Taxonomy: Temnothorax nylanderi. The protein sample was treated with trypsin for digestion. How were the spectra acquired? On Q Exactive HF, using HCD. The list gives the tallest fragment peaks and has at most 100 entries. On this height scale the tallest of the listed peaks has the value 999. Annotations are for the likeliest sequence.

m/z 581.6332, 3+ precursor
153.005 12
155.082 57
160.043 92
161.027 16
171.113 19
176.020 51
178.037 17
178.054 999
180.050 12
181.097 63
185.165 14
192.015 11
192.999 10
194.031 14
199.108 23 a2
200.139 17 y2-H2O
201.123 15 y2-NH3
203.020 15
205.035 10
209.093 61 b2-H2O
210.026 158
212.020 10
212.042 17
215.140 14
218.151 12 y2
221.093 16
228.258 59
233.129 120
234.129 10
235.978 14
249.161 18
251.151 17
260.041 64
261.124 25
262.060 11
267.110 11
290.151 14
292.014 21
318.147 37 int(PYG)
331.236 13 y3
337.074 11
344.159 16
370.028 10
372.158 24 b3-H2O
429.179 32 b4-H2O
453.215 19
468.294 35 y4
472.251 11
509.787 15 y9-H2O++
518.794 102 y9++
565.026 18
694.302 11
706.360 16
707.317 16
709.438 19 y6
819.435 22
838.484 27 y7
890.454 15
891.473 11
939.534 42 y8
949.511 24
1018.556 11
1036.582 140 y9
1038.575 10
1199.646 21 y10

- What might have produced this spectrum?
  EPYGPYPTEQLHLAK
Estimated probability: 0.99